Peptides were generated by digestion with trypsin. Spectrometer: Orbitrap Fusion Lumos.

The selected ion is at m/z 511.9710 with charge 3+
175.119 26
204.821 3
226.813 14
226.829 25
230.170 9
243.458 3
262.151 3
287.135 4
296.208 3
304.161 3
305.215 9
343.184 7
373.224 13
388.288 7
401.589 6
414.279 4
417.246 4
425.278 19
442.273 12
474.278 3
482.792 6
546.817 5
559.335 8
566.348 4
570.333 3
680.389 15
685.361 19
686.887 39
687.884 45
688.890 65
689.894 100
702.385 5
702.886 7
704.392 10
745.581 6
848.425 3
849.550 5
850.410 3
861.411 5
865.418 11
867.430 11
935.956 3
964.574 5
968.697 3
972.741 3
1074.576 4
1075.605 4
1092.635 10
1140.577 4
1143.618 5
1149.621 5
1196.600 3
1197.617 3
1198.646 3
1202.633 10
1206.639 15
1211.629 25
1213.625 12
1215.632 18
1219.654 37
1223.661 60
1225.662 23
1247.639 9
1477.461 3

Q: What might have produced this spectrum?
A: [+304.2071]-HQDK[+304.2071]IER
Confidence: 99%

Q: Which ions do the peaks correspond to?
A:
m/z 175.119: y1
m/z 287.135: y2-17
m/z 304.161: y2
m/z 305.215: intact tag
m/z 343.184: b3(2+)
m/z 414.279: a1
m/z 417.246: y3
m/z 425.278: y4(2+)
m/z 442.273: b1
m/z 474.278: y5-17(2+)
m/z 482.792: y5(2+)
m/z 546.817: y6(2+)
m/z 559.335: b4(2+)
m/z 570.333: b2
m/z 685.361: b3
m/z 849.550: y4
m/z 964.574: y5
m/z 1075.605: y6-17
m/z 1092.635: y6

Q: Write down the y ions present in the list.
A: y1, y2, y3, y4, y5 and y6.

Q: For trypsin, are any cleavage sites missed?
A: 1; cleavage was missed after K4.

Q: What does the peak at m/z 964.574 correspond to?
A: mz=964.574; ion=y5; description=the last 5 residues (DKIER), charge 1+

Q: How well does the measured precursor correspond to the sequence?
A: Theoretical m/z 511.9713; mass error -0.6 ppm.